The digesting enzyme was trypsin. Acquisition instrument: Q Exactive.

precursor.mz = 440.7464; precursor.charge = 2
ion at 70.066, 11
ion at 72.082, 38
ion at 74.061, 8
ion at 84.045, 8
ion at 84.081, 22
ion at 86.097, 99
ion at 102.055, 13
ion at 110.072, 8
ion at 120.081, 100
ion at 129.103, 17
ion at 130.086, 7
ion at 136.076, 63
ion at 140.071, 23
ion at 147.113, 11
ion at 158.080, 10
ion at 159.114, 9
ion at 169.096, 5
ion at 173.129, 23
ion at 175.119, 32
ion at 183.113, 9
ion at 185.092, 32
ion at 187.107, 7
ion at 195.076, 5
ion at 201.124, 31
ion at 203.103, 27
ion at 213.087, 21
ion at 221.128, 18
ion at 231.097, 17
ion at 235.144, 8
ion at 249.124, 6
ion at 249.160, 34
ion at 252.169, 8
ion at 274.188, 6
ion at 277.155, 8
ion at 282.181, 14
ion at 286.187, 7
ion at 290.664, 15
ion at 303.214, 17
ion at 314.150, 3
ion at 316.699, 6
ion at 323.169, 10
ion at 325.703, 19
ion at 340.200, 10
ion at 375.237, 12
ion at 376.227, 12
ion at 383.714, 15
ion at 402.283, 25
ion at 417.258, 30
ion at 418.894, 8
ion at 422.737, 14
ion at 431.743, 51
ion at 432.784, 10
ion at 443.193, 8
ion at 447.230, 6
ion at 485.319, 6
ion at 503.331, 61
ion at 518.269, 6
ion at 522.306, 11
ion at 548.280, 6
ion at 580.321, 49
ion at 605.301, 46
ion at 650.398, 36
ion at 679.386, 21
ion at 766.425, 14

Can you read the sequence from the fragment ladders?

The precursor at m/z 440.7464 with charge 2+ has a neutral mass of 879.478 Da.

y series | from C-terminus | start H2O + H+ (19.018):
y1 147.113: +128.095 = K
y2 303.214: +156.101 = R
y3 402.283: +99.069 = V
y4 503.331: +101.048 = T
y5 650.398: +147.067 = F
Spacing between the final y ion and MH+: 230.09 = a gap (could be E + T, in either order)

Result: {230.09}FTVRK, incomplete where a mass is shown.

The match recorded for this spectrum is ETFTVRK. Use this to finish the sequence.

230.09 = ET (calculated 230.090)
Peptide mass: 879.481 Da (calculated).

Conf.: 0.99
Ions assigned: 147.113: y1 | 303.214: y2 | 402.283: y3 | 503.331: y4 | 252.169: y4++ | 650.398: y5 | 325.703: y5++ | 376.227: y6++ | 231.097: b2 | 129.103: y1-H2O | 130.086: y1-NH3 | 286.187: y2-NH3 | 485.319: y4-H2O | 316.699: y5-H2O++ | 213.087: b2-H2O | 102.055: a1 | 203.103: a2 | 431.743: precursor-H2O++ | 72.082: V immonium | 74.061: T immonium | 84.045: E-H2O immonium | 84.081: K-NH3 immonium | 120.081: F immonium
Probable second peptide in the scan: ISVYGGKR/2 at m/z 440.26, with 175.119: y1 | 201.124: b2 | 417.258: y4 | 580.321: y5 | 679.386: y6 | 766.425: y7